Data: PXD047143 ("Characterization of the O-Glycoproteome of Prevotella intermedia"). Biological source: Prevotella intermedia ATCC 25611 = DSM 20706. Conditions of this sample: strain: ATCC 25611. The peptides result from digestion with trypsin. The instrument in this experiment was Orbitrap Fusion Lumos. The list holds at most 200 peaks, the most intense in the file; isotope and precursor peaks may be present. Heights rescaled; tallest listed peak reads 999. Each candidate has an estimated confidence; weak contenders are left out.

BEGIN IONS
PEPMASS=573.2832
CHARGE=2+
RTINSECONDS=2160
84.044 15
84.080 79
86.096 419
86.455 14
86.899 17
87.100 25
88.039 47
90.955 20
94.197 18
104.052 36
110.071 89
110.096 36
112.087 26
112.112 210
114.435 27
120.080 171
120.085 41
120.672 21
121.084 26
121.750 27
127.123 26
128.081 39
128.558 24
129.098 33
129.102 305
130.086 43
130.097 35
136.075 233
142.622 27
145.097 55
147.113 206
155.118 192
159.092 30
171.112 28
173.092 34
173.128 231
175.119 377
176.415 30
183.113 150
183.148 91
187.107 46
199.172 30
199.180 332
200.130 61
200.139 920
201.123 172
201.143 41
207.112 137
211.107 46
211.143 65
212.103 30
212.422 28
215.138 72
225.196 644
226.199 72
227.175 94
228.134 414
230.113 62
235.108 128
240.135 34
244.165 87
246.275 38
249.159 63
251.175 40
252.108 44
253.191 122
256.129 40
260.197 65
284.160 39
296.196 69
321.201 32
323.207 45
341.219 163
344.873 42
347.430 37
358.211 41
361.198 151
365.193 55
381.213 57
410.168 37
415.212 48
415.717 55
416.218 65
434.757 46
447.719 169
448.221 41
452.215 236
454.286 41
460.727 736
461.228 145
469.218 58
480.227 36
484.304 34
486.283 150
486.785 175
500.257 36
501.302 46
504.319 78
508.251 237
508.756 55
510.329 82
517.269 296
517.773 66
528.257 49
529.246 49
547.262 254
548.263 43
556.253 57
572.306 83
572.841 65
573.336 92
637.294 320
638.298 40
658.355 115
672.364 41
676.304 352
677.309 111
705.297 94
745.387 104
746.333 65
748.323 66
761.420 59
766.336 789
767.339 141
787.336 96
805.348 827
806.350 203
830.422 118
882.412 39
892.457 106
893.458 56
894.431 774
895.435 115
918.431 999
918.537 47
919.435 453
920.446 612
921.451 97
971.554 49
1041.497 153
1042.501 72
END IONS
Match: NLLEEGEWR (confidence 99%)
Modified residues: none | Formula: C50H76N14O17 | Share of listed intensity explained: 32% | Bonds covered: 6 of 8 | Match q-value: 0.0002 | Neutral mass: 1144.552 Da | Residues whose order the peaks leave open: N1-L2, G6-E7
Explained peaks:
imm(E-H2O)	84.044
imm(L/I)	86.096
imm(L/I) M+1	87.100
imm(R-NH3)	112.087
imm(W)	159.092
y1	175.119
a2	200.139
a2 M+1	201.143
b2-NH3	211.107
b2	228.134
b3-H2O	323.207
b3	341.219
y2	361.198
y4	547.262
y4 M+1	548.263
y5	676.304
y5 M+1	677.309
y6-H2O	787.336
y6	805.348
y6 M+1	806.350
y7	918.431
y7 M+1	919.435